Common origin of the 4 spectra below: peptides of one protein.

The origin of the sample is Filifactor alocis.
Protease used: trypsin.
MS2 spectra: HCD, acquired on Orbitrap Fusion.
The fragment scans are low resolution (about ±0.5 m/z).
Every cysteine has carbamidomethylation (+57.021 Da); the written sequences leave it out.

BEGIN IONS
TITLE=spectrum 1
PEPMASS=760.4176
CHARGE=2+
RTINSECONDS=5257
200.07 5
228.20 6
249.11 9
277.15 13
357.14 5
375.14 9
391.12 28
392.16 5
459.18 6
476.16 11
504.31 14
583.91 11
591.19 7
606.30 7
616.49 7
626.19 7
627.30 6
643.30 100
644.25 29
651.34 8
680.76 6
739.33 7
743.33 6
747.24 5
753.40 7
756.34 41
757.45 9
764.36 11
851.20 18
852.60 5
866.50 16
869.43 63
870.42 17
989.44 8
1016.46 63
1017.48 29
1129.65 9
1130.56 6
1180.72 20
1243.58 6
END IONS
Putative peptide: FENLFLIPAAQTR, 99%
Identified fragments:
249.11: a2
277.15: b2
391.12: b3
392.16: b3 isotope
476.16: a4
504.31: b4
626.19: y6-NH3
643.30: y6
644.25: y6 isotope
651.34: b5
739.33: y7-NH3
747.24: b6-NH3
756.34: y7
757.45: y7 isotope
764.36: b6
852.60: y8-NH3
869.43: y8
870.42: y8 isotope
1016.46: y9
1017.48: y9 isotope
1129.65: y10
1130.56: y10 isotope
1243.58: y11

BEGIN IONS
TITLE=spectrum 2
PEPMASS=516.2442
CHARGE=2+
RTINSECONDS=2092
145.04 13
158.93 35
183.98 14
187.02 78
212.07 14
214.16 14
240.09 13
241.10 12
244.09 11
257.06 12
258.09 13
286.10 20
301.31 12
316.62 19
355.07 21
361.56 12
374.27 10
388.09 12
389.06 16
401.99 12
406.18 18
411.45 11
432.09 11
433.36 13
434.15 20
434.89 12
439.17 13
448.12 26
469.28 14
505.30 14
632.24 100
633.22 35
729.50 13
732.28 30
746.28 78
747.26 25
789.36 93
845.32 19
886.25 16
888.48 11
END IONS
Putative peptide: DAVNPEQMK, 95%
Identified fragments:
158.93: a2
187.02: b2
258.09: a3
286.10: b3
316.62: y5^2
388.09: y3-H2O
406.18: y3
632.24: y5
633.22: y5 isotope
746.28: y6
747.26: y6 isotope
845.32: y7

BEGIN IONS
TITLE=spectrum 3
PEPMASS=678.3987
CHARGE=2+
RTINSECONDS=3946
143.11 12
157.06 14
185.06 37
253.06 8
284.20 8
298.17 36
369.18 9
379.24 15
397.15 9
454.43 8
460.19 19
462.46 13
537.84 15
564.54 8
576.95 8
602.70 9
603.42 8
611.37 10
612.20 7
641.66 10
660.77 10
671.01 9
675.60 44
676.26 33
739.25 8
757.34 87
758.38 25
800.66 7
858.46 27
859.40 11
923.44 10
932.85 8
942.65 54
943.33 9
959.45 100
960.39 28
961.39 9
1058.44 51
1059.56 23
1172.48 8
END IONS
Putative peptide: ALIVTTPEVSAVR, 99%
Identified fragments:
157.06: a2 or y1-H2O
185.06: b2
298.17: b3
369.18: a4
379.24: b4-H2O
397.15: b4
739.25: y7-H2O
757.34: y7
758.38: y7 isotope
858.46: y8
859.40: y8 isotope
959.45: y9
960.39: y9 isotope
1058.44: y10
1059.56: y10 isotope

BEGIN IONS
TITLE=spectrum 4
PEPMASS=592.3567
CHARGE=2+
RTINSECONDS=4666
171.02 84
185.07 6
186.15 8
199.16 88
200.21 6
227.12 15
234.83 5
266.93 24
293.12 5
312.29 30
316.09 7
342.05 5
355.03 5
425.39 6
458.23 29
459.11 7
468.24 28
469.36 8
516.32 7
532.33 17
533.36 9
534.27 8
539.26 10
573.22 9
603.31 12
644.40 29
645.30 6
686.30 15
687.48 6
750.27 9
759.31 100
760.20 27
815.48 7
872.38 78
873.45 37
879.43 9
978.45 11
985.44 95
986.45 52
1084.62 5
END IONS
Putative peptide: VVIIDADIGLR, 99%
Identified fragments:
171.02: a2
199.16: b2
312.29: b3
425.39: b4
458.23: y4
459.11: y4 isotope
573.22: y5
644.40: y6
645.30: y6 isotope
759.31: y7
760.20: y7 isotope
872.38: y8
873.45: y8 isotope
879.43: b9-NH3
985.44: y9
986.45: y9 isotope
1084.62: y10

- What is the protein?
  Septum site-determining protein MinD (minD, D6GSJ5).

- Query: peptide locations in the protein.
  VVIIDADIGLR (34-44), FENLFLIPAAQTR (80-92), DAVNPEQMK (95-103), ALIVTTPEVSAVR (138-150).

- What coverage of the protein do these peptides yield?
  46 of 264 residues (17%).